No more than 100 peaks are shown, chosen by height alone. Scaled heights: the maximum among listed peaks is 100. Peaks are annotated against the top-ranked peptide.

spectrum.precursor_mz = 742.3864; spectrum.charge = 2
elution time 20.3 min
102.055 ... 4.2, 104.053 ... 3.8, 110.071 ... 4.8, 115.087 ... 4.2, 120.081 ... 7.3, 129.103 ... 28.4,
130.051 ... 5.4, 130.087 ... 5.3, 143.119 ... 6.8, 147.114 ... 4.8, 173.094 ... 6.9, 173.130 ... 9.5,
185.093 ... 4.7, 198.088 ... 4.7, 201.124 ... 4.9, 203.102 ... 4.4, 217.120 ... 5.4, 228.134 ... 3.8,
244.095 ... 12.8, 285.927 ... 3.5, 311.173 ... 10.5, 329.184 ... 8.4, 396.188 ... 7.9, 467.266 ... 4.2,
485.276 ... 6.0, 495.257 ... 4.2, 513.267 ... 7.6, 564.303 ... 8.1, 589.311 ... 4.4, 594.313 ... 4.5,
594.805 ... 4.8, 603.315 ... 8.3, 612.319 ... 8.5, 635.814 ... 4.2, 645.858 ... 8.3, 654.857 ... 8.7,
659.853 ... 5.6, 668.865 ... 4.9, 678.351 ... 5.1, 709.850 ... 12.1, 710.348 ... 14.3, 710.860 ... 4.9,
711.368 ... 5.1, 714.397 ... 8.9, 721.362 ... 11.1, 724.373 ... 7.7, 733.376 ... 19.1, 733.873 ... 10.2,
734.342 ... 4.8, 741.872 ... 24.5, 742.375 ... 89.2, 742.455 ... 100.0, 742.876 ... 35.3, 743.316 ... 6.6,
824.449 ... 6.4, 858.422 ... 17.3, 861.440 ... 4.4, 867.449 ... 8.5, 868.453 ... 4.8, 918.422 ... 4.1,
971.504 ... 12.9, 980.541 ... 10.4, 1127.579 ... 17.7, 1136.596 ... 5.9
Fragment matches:
* 102.055 = a1
* 104.053 = immonium M
* 110.071 = immonium H
* 130.051 = y1-H2O
* 228.134 = int GGI
* 244.095 = b3
* 396.188 = b5-H2O
* 485.276 = a6
* 495.257 = b6-H2O
* 513.267 = b6
* 564.303 = y10++
* 603.315 = b12-H2O++
* 612.319 = b12++
* 659.853 = b13-H2O++
* 668.865 = b13++
* 721.362 = y6
* 733.376 = prec-H2O++
* 733.873 = prec-H2O++ M+1
* 858.422 = y7
* 971.504 = y8
* 1136.596 = b11
Rank 1: EGGIGVIHKNMSIE
Conf.: confident, 99%
Theoretical neutral mass: 1482.7501 Da
Bond coverage: 8 of 13
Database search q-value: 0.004
Neutral mass: 1482.758 Da
Cleavage: one end was not made by the enzyme
Stretches of unproven order: E1-G3, G5-V6, K9-M11

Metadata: The sample originates from Desulfofundulus sp. TPOSR. Experimental condition: strain: TPOSR (DSM 110707); genome: GCF_011393055.1; material: cells; treatment: methanol (20 mM) as electron donor; time: mid-exponential phase. Proteins were digested with trypsin. These are HCD spectra acquired on Orbitrap Exploris 480.